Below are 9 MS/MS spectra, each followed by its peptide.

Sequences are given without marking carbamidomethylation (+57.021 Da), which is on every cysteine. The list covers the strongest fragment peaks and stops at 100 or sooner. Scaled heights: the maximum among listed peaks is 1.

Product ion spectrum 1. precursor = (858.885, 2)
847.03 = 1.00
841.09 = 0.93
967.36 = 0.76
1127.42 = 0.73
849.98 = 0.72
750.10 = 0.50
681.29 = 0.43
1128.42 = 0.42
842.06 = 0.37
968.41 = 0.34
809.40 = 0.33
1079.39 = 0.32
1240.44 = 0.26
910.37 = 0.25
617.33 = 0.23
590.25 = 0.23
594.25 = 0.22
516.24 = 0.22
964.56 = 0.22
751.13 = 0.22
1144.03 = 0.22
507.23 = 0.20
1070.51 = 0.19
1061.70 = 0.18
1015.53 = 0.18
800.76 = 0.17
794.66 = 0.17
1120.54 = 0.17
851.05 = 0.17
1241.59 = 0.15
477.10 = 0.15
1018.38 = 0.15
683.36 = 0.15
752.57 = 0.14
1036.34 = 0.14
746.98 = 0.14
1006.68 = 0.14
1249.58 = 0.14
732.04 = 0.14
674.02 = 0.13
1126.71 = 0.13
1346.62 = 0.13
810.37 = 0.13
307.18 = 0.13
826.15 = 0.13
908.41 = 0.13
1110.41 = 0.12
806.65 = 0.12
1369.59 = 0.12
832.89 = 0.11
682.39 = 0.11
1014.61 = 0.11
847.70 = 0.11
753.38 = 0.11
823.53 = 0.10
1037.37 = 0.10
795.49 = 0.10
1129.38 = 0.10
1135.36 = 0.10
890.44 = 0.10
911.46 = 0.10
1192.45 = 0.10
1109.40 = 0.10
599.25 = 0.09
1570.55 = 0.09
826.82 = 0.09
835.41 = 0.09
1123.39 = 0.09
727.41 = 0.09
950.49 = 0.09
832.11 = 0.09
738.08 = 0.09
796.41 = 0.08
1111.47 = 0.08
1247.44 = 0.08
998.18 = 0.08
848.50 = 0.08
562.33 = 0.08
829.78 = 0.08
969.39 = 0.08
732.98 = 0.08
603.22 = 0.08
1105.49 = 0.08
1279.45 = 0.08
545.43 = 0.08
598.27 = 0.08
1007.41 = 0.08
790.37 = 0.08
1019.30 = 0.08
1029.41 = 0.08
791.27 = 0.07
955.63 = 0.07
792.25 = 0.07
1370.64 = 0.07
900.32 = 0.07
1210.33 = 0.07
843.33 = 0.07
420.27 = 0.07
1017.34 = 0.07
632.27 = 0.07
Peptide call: AFEELCGTQSSSLCK
Estimated probability: 0.99
PTMs: only the fixed ones; Matched intensity: 45%; Measured neutral mass: 1715.755 Da
Matched peaks: {"967.36": "y9+", "1127.42": "y10+", "849.98": "precursor-H2O++", "750.10": "y13++ or b6+", "681.29": "y6+", "1128.42": "y10+ isotope", "968.41": "y9+ isotope", "809.40": "y7+", "1240.44": "y11+", "910.37": "y8+", "590.25": "b5+", "594.25": "y5+", "507.23": "y4+", "1241.59": "y11+ isotope", "477.10": "b4+", "1018.38": "b9-H2O+", "1036.34": "b9+", "810.37": "y7+ isotope", "307.18": "y2+", "908.41": "b8+", "1110.41": "y10-NH3+", "1369.59": "y12+", "682.39": "y6+ isotope", "823.53": "y14++", "1037.37": "b9+ isotope", "911.46": "y8+ isotope", "1192.45": "b11-H2O+", "1109.40": "y10-H2O+", "1570.55": "b14+", "1123.39": "b10+", "1111.47": "y10-NH3+ isotope", "562.33": "a5+", "1105.49": "b10-H2O+", "1279.45": "b12-H2O+", "1370.64": "y12+ isotope", "1210.33": "b11+", "420.27": "y3+"}

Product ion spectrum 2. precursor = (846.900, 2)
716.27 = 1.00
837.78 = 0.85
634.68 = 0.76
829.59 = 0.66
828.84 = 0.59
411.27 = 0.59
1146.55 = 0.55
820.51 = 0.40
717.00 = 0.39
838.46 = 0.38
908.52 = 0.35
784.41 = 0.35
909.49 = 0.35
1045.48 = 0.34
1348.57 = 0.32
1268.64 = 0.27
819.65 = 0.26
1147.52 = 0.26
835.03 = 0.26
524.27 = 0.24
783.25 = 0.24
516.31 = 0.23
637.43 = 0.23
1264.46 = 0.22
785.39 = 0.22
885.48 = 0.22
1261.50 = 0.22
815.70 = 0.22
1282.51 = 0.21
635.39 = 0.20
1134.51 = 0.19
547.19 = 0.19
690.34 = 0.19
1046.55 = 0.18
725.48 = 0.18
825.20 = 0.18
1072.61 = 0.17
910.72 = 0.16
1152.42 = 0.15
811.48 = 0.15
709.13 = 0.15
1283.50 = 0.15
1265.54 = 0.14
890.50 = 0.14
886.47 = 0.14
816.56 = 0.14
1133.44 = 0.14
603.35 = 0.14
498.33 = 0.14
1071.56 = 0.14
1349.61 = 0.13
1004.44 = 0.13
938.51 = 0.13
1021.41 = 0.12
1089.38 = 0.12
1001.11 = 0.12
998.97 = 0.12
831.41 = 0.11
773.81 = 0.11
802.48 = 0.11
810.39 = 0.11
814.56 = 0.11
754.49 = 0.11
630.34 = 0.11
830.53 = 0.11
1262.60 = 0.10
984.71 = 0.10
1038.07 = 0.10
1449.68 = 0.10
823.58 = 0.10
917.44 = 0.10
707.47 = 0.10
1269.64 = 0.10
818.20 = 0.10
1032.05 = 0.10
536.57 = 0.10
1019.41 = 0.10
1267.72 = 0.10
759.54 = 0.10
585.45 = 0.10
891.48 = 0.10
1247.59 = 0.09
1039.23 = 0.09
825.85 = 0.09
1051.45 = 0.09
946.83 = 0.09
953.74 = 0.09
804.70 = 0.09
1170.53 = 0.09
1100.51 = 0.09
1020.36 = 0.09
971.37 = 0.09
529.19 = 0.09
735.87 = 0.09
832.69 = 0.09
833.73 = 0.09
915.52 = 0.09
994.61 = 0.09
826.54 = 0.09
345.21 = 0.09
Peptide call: WGTSDTCTFLIYTK
Estimated probability: 0.99
PTMs: only the fixed ones; Matched intensity: 30%; Measured neutral mass: 1691.785 Da
Matched peaks: {"837.78": "precursor-H2O++", "411.27": "y3+", "1146.55": "y9+", "784.41": "y6+", "1045.48": "y8+", "1348.57": "y11+", "1147.52": "y9+ isotope", "524.27": "y4+", "637.43": "y5+", "785.39": "y6+ isotope", "885.48": "y7+", "1261.50": "y10+", "1282.51": "b11+", "547.19": "b5+", "1046.55": "y8+ isotope", "725.48": "y12++", "1283.50": "b11+ isotope", "886.47": "y7+ isotope", "1349.61": "y11+ isotope", "1262.60": "y10+ isotope", "1449.68": "y12+", "529.19": "b5-H2O+", "345.21": "b3+"}

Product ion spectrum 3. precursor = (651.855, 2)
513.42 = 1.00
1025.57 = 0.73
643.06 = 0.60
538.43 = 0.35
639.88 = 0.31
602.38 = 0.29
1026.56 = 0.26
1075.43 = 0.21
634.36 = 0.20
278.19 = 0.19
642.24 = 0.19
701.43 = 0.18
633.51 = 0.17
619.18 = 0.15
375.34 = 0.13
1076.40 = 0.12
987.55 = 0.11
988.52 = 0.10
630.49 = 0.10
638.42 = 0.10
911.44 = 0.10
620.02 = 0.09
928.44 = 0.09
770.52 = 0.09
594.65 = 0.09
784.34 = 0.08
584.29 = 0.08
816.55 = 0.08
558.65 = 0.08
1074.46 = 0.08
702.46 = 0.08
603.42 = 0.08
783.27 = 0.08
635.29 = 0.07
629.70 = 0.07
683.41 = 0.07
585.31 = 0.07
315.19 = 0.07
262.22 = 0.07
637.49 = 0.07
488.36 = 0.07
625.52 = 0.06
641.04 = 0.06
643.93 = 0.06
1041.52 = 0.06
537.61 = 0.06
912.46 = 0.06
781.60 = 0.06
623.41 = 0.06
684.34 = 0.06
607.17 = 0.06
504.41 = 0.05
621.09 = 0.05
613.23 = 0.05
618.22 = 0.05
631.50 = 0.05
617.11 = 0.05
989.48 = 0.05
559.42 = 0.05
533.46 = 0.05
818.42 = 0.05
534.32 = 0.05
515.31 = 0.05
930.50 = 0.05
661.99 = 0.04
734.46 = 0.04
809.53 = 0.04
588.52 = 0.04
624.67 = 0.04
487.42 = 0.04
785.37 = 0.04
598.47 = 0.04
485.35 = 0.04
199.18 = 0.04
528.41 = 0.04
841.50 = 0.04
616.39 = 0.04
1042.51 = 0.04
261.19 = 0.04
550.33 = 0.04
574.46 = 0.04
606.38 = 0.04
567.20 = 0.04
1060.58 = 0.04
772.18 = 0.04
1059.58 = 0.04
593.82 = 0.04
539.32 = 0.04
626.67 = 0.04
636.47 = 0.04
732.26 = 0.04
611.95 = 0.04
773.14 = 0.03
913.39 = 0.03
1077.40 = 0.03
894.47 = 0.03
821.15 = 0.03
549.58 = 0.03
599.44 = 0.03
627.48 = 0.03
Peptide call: YNPSASVVVAAPK
Estimated probability: 0.99
PTMs: none; Matched intensity: 44%; Measured neutral mass: 1301.695 Da
Matched peaks: {"513.42": "y11++", "1025.57": "y11+", "643.06": "precursor-H2O++", "602.38": "b6-H2O+", "1026.56": "y11+ isotope", "278.19": "b2+", "701.43": "b7-H2O+", "375.34": "b3+", "911.44": "y10-NH3+", "928.44": "y10+", "770.52": "y8+", "584.29": "y6+", "603.42": "b6-H2O+ isotope", "683.41": "y7+", "315.19": "y3+", "1041.52": "b11-H2O+", "912.46": "y10-NH3+ isotope", "818.42": "b8+", "515.31": "b5-H2O+", "485.35": "y5+", "841.50": "y9+", "261.19": "b2-NH3+", "1059.58": "b11+"}

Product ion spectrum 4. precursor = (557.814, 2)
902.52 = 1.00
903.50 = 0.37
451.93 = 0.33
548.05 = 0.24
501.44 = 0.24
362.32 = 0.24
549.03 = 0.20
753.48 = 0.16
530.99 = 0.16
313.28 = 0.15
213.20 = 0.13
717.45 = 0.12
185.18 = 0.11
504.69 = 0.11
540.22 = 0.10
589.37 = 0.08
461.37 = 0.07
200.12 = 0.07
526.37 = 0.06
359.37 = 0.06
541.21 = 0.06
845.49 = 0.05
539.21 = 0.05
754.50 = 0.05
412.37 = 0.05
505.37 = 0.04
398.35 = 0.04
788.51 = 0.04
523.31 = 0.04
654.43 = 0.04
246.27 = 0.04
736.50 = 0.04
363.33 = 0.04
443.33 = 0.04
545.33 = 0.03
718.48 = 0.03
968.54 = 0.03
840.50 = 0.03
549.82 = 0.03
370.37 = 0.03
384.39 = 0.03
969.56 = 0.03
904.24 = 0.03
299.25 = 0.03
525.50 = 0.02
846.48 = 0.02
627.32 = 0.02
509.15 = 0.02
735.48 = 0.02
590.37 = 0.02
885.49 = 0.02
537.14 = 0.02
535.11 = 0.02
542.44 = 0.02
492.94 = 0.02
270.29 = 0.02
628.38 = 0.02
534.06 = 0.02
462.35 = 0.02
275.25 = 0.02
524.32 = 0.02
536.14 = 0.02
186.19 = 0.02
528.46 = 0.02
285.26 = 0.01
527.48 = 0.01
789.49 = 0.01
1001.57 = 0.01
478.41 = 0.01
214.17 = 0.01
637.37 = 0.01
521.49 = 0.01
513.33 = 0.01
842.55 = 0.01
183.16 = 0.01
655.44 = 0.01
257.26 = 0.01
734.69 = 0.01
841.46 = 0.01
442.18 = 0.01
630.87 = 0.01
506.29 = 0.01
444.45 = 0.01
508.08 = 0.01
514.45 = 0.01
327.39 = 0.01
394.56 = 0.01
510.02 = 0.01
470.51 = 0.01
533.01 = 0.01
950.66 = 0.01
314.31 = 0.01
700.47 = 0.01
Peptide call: IVGGAQQVSQK
Estimated probability: 0.99
PTMs: none; Matched intensity: 64%; Measured neutral mass: 1113.613 Da
Matched peaks: {"902.52": "y9+", "903.50": "y9+ isotope", "451.93": "y9++", "501.44": "y10++", "362.32": "y3+", "753.48": "b8+", "213.20": "b2+", "717.45": "y6+", "185.18": "a2+", "589.37": "y5+", "461.37": "y4+", "526.37": "b6+", "359.37": "y6++", "845.49": "y8+", "754.50": "b8+ isotope", "398.35": "b5+", "788.51": "y7+", "654.43": "b7+", "736.50": "b8-NH3+", "363.33": "y3+ isotope", "443.33": "y4-H2O+", "718.48": "y6+ isotope", "968.54": "b10+", "840.50": "b9+", "299.25": "a4+", "846.48": "y8+ isotope", "735.48": "b8-H2O+", "590.37": "y5+ isotope", "885.49": "y9-NH3+", "462.35": "y4+ isotope", "527.48": "b6+ isotope", "789.49": "y7+ isotope", "655.44": "b7+ isotope", "841.46": "b9+ isotope", "444.45": "y4-H2O+ isotope"}

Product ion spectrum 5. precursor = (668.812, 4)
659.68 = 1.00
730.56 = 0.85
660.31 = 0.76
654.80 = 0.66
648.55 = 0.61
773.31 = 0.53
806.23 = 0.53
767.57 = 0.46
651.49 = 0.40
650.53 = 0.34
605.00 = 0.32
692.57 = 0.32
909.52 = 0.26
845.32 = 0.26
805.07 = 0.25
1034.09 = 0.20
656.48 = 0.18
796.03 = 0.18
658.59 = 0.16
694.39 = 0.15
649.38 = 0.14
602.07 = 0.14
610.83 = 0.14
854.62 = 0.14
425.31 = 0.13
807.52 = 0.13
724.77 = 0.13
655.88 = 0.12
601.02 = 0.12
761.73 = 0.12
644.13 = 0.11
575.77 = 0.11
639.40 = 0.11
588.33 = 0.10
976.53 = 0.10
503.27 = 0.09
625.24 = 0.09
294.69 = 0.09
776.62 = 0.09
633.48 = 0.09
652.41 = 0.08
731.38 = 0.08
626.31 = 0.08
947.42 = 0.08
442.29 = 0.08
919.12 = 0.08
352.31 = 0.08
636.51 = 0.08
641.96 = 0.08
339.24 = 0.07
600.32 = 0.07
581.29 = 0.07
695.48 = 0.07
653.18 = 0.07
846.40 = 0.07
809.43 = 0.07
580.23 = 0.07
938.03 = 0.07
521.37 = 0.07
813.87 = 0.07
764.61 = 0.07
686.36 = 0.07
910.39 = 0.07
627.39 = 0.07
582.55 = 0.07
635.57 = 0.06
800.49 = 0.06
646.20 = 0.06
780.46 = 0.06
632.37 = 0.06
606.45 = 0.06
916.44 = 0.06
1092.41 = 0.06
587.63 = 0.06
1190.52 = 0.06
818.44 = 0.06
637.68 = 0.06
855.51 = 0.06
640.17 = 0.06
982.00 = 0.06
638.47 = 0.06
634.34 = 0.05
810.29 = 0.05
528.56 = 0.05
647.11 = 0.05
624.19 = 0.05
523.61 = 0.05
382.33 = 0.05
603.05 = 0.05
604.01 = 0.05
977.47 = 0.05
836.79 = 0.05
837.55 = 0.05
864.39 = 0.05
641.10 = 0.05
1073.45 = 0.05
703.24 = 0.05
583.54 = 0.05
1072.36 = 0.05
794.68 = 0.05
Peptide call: QQVQNLSNM(ox)SHNASAVEDDPEKSK
Estimated probability: 0.99
PTMs: oxidation on M9; Matched intensity: 31%; Measured neutral mass: 2671.219 Da
Matched peaks: {"730.56": "y20+++", "654.80": "y18+++", "773.31": "y21+++", "806.23": "y22+++", "692.57": "y19+++", "805.07": "b15-H2O++", "1034.09": "b19-H2O++", "694.39": "b6-NH3+", "854.62": "b16-H2O++", "807.52": "y15++", "588.33": "y5+", "976.53": "b18-H2O++", "294.69": "y5++", "947.42": "y8+", "919.12": "b17-H2O++", "352.31": "y6++", "581.29": "b5-NH3+", "938.03": "y17++", "818.44": "y7+", "703.24": "y6+"}

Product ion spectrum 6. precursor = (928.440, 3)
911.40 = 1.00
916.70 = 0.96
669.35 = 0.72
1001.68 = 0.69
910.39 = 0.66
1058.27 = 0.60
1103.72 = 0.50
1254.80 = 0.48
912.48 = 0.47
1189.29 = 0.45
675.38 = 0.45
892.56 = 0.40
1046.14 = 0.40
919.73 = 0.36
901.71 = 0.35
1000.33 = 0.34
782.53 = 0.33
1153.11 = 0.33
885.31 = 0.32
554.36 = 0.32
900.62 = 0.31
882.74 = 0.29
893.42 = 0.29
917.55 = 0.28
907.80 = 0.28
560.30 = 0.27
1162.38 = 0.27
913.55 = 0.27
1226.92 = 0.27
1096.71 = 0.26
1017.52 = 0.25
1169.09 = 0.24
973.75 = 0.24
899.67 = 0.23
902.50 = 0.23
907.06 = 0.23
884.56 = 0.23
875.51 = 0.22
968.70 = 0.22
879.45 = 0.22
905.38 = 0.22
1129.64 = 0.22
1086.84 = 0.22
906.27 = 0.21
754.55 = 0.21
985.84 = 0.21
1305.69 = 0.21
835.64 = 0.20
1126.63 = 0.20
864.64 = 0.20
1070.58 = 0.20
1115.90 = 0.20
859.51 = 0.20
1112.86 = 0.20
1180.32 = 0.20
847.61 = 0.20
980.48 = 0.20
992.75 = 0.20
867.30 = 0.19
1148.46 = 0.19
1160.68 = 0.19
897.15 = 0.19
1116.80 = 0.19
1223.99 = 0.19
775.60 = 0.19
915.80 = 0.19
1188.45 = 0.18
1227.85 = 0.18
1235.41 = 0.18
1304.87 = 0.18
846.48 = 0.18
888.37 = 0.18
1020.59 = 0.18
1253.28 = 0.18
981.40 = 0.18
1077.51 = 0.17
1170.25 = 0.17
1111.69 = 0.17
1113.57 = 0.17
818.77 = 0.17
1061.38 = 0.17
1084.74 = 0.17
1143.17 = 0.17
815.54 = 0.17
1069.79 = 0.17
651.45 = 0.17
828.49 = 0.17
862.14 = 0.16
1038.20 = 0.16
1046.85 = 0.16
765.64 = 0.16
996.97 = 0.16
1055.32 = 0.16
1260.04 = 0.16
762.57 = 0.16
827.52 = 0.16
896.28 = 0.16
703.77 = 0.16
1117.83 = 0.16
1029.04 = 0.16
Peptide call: IM(ox)SIVDPNNSGYVTFEAFLDFMTR
Estimated probability: 0.90
PTMs: oxidation on M2; Matched intensity: 23%; From protein: Alpha-actinin, sarcomeric (CGI_10003110, K1RH58); Protein positions: 783-806; Measured neutral mass: 2782.298 Da
Matched peaks: {"669.35": "y5+", "1001.68": "b18++", "1058.27": "b19++", "1254.80": "b22++", "1189.29": "b21++", "675.38": "b6+", "892.56": "y15++ or b16++", "1000.33": "y8+ or b9+", "782.53": "y6+", "554.36": "y4+", "560.30": "b5+", "1162.38": "y20++", "1129.64": "y9+", "754.55": "b14++ or b7-H2O+", "1055.32": "y18++"}

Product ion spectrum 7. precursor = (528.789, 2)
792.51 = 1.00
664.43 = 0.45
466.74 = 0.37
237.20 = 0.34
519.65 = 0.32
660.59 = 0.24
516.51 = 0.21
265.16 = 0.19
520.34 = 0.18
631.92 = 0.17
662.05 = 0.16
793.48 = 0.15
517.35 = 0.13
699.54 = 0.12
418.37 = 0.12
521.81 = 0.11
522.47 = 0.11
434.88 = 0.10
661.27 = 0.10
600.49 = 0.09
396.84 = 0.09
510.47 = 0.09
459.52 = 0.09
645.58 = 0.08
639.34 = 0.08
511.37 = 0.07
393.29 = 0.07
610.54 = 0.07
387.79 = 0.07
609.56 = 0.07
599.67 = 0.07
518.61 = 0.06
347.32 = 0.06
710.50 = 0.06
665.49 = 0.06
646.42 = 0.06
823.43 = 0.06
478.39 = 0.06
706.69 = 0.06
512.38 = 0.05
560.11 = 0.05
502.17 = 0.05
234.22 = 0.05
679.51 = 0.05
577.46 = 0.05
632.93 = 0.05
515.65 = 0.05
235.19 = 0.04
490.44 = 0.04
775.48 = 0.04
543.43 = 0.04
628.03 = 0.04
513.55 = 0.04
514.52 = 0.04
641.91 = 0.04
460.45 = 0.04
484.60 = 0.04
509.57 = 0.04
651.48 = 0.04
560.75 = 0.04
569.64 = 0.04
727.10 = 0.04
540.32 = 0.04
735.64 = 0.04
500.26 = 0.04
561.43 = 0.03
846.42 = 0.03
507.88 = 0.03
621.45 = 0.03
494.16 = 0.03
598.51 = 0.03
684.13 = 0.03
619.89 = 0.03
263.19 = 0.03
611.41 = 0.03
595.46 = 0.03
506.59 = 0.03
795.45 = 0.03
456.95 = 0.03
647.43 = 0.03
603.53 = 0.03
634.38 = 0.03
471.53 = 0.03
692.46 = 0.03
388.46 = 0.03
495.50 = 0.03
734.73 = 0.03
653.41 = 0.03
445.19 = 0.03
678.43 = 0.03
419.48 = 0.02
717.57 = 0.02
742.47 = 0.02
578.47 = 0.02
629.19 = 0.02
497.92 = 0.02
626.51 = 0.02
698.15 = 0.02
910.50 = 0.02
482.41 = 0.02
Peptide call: TYQFVALSK
Estimated probability: 0.99
PTMs: none; Matched intensity: 41%; Measured neutral mass: 1055.563 Da
Matched peaks: {"792.51": "y7+", "664.43": "y6+", "237.20": "a2+", "519.65": "precursor-H2O++", "265.16": "b2+", "793.48": "y7+ isotope", "517.35": "y5+", "418.37": "y4+", "396.84": "y7++", "639.34": "b5+", "393.29": "b3+", "347.32": "y3+", "665.49": "y6+ isotope", "823.43": "b7+", "234.22": "y2+", "775.48": "y7-NH3+", "540.32": "b4+", "692.46": "b6-H2O+", "419.48": "y4+ isotope", "910.50": "b8+"}

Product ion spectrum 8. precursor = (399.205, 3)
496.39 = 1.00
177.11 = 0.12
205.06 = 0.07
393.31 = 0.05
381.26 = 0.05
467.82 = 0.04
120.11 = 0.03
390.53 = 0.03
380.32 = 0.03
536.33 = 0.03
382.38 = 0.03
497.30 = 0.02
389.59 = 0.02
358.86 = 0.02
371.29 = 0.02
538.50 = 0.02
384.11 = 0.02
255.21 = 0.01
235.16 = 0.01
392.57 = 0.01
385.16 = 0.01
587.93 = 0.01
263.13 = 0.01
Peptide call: GFGFAGSLFHR
Estimated probability: 0.90
PTMs: none; Matched intensity: 85%; Measured neutral mass: 1194.593 Da
Matched peaks: {"496.39": "y9++", "177.11": "a2+", "205.06": "b2+", "393.31": "precursor-H2O+++", "381.26": "a4+", "467.82": "y8++", "120.11": "immonium F", "380.32": "y10+++", "358.86": "y6++"}

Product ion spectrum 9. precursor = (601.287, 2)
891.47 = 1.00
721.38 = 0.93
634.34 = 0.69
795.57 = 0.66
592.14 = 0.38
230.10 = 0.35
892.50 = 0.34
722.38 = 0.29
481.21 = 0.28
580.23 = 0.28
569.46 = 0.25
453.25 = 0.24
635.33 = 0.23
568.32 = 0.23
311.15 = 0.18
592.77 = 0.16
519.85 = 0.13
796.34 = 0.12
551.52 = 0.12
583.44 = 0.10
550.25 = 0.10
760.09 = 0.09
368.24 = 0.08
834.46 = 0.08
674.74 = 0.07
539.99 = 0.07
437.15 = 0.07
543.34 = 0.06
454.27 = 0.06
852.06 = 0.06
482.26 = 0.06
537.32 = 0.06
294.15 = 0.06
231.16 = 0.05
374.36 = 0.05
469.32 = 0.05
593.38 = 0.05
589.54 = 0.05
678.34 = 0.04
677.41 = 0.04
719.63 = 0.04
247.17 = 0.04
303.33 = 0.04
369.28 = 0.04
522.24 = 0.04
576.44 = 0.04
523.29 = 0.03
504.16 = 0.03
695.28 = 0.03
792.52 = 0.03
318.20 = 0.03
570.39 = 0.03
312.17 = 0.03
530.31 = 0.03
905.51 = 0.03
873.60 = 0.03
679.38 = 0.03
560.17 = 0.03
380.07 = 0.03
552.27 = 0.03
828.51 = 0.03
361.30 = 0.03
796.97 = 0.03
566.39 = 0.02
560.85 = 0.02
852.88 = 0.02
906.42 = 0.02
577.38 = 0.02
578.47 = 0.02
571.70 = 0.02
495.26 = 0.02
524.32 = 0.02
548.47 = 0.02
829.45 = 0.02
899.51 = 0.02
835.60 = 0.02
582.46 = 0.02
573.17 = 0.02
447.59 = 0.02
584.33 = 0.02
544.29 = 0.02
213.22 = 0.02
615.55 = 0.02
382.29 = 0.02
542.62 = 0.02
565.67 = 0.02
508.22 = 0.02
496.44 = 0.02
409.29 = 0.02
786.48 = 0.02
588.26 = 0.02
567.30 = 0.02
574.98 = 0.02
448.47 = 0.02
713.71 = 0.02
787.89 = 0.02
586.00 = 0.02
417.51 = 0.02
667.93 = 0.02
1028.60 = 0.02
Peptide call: YM(ox)GLSPYAQR
Estimated probability: 0.99
PTMs: oxidation on M2; Matched intensity: 56%; Measured neutral mass: 1200.559 Da
Matched peaks: {"891.47": "y8+", "721.38": "y6+", "634.34": "y5+", "592.14": "precursor-H2O++", "892.50": "y8+ isotope", "722.38": "y6+ isotope", "481.21": "b4+", "453.25": "a4+", "635.33": "y5+ isotope", "568.32": "b5+", "311.15": "b2+", "519.85": "y9++", "550.25": "b5-H2O+", "368.24": "b3+", "834.46": "y7+", "482.26": "b4+ isotope", "537.32": "y4+", "374.36": "y3+", "303.33": "y2+", "828.51": "b7+", "899.51": "b8+", "835.60": "y7+ isotope"}

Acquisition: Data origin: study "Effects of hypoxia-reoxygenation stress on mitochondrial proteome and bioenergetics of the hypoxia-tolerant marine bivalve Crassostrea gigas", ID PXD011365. Origin (species): Magallana gigas. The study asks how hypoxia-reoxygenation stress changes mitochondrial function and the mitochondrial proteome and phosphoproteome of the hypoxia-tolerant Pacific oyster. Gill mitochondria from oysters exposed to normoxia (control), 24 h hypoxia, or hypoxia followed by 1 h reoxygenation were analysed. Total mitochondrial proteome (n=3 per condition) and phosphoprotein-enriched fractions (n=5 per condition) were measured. Protein cleavage by trypsin. Expect fragment mass errors of up to 0.5 m/z.